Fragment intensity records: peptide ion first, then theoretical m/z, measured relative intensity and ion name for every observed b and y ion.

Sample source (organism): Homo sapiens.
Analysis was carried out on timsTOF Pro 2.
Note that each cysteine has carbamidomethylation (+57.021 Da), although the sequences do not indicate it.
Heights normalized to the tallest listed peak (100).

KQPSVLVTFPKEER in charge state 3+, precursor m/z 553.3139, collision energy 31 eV
m/z 257.161 intensiteit 19.0 "b2"
m/z 281.153 intensiteit 18.0 "y4^2"
m/z 304.162 intensiteit 34.4 "y2"
m/z 329.680 intensiteit 30.2 "y5^2"
m/z 403.214 intensiteit 34.9 "y6^2"
m/z 433.204 intensiteit 24.3 "y3"
m/z 503.272 intensiteit 22.2 "y8^2"
m/z 540.314 intensiteit 13.2 "b5"
m/z 559.814 intensiteit 22.8 "y9^2"
m/z 561.299 intensiteit 18.5 "y4"
m/z 609.348 intensiteit 29.6 "y10^2"
m/z 652.864 intensiteit 14.8 "y11^2"
m/z 653.398 intensiteit 24.3 "b6"
m/z 658.352 intensiteit 89.9 "y5"
m/z 805.420 intensiteit 23.8 "y6"
m/z 853.514 intensiteit 21.2 "b8"
m/z 906.468 intensiteit 49.7 "y7"
m/z 1005.536 intensiteit 100.0 "y8"
m/z 1118.620 intensiteit 29.6 "y9"
m/z 1304.721 intensiteit 5.3 "y11"

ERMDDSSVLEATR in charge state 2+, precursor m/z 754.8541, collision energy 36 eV
m/z 476.246 intensiteit 83.6 "y4"
m/z 532.218 intensiteit 75.4 "b4"
m/z 589.330 intensiteit 47.5 "y5"
m/z 647.245 intensiteit 62.3 "b5"
m/z 734.277 intensiteit 50.8 "b6"
m/z 775.431 intensiteit 42.6 "y7"
m/z 862.463 intensiteit 32.8 "y8"
m/z 977.490 intensiteit 59.0 "y9"
m/z 1033.462 intensiteit 18.0 "b9"
m/z 1092.517 intensiteit 100.0 "y10"
m/z 1223.557 intensiteit 34.4 "y11"
m/z 1334.589 intensiteit 34.4 "b12"

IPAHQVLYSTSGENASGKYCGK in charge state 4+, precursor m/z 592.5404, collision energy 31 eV
m/z 364.165 intensiteit 68.4 "y3"
m/z 492.732 intensiteit 65.8 "y9^2"
m/z 505.277 intensiteit 82.3 "b9^2"
m/z 527.228 intensiteit 100.0 "y4"
m/z 547.299 intensiteit 78.5 "b5"
m/z 557.253 intensiteit 32.9 "y10^2"
m/z 585.764 intensiteit 36.7 "y11^2"
m/z 629.280 intensiteit 87.4 "y12^2"
m/z 646.367 intensiteit 68.4 "b6"
m/z 655.323 intensiteit 26.6 "y5"
m/z 679.804 intensiteit 70.9 "y13^2"
m/z 712.345 intensiteit 86.1 "y6"
m/z 723.320 intensiteit 44.3 "y14^2"
m/z 759.451 intensiteit 68.4 "b7"
m/z 799.377 intensiteit 87.4 "y7"
m/z 870.414 intensiteit 60.7 "y8"
m/z 922.515 intensiteit 53.2 "b8"
m/z 984.457 intensiteit 55.7 "y9"
m/z 1002.495 intensiteit 12.7 "b19^2"
m/z 1170.521 intensiteit 32.9 "y11"
m/z 1257.553 intensiteit 94.9 "y12"

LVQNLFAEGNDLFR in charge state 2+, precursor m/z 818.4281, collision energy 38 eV
m/z 322.187 intensiteit 4.6 "y2"
m/z 341.218 intensiteit 20.7 "b3"
m/z 435.271 intensiteit 19.4 "y3"
m/z 455.261 intensiteit 21.7 "b4"
m/z 550.298 intensiteit 10.6 "y4"
m/z 568.345 intensiteit 100.0 "b5"
m/z 664.341 intensiteit 22.6 "y5"
m/z 715.414 intensiteit 39.6 "b6"
m/z 721.363 intensiteit 30.9 "y6"
m/z 786.451 intensiteit 14.3 "b7"
m/z 850.405 intensiteit 47.0 "y7"
m/z 921.442 intensiteit 36.9 "y8"
m/z 972.515 intensiteit 20.3 "b9"
m/z 1068.511 intensiteit 46.5 "y9"
m/z 1181.595 intensiteit 15.7 "y10"
m/z 1295.638 intensiteit 30.9 "y11"

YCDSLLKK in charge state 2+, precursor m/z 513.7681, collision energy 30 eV
m/z 275.208 intensiteit 10.1 "y2"
m/z 324.101 intensiteit 59.6 "b2"
m/z 388.292 intensiteit 67.9 "y3"
m/z 439.128 intensiteit 56.9 "b3"
m/z 526.160 intensiteit 27.5 "b4"
m/z 588.408 intensiteit 11.0 "y5"
m/z 639.244 intensiteit 26.6 "b5"
m/z 703.435 intensiteit 44.0 "y6"
m/z 863.466 intensiteit 100.0 "y7"

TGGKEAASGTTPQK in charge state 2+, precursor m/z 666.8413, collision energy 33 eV
m/z 344.193 intensiteit 34.5 "b4"
m/z 372.224 intensiteit 48.8 "y3"
m/z 473.235 intensiteit 13.1 "b5"
m/z 473.272 intensiteit 44.0 "y4"
m/z 544.273 intensiteit 28.6 "b6"
m/z 615.310 intensiteit 11.9 "b7"
m/z 718.373 intensiteit 29.8 "y7"
m/z 860.411 intensiteit 94.0 "b10"
m/z 860.447 intensiteit 100.0 "y9"
m/z 961.458 intensiteit 27.4 "b11"
m/z 989.490 intensiteit 64.3 "y10"
m/z 1058.511 intensiteit 27.4 "b12"

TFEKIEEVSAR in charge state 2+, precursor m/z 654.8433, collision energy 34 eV
m/z 378.166 intensiteit 35.9 "b3"
m/z 506.261 intensiteit 15.6 "b4"
m/z 561.299 intensiteit 70.3 "y5"
m/z 619.345 intensiteit 81.2 "b5"
m/z 690.342 intensiteit 34.4 "y6"
m/z 803.426 intensiteit 100.0 "y7"
m/z 931.521 intensiteit 37.5 "y8"
m/z 1060.563 intensiteit 64.1 "y9"

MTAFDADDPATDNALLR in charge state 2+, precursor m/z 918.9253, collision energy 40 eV
m/z 288.203 intensiteit 37.0 "y2"
m/z 304.133 intensiteit 19.2 "b3"
m/z 401.287 intensiteit 7.5 "y3"
m/z 451.201 intensiteit 6.8 "b4"
m/z 472.324 intensiteit 41.8 "y4"
m/z 566.228 intensiteit 39.7 "b5"
m/z 586.367 intensiteit 42.5 "y5"
m/z 637.265 intensiteit 30.8 "b6"
m/z 701.394 intensiteit 20.5 "y6"
m/z 752.292 intensiteit 19.9 "b7"
m/z 802.442 intensiteit 72.6 "y7"
m/z 867.319 intensiteit 34.3 "b8"
m/z 873.479 intensiteit 37.7 "y8"
m/z 964.372 intensiteit 17.8 "b9"
m/z 970.532 intensiteit 100.0 "y9"
m/z 1085.559 intensiteit 39.7 "y10"
m/z 1200.585 intensiteit 8.2 "y11"
m/z 1251.483 intensiteit 23.3 "b12"
m/z 1271.623 intensiteit 15.1 "y12"
m/z 1386.650 intensiteit 15.1 "y13"
m/z 1533.718 intensiteit 17.8 "y14"
m/z 1604.755 intensiteit 6.8 "y15"

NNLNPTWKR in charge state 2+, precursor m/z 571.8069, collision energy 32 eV
m/z 229.093 intensiteit 45.4 "b2"
m/z 303.214 intensiteit 34.0 "y2"
m/z 342.177 intensiteit 48.2 "b3"
m/z 489.293 intensiteit 33.3 "y3"
m/z 553.273 intensiteit 19.2 "b5"
m/z 590.341 intensiteit 28.4 "y4"
m/z 687.394 intensiteit 100.0 "y5"
m/z 801.437 intensiteit 53.2 "y6"
m/z 914.521 intensiteit 29.8 "y7"
m/z 968.495 intensiteit 25.5 "b8"
m/z 1028.564 intensiteit 7.1 "y8"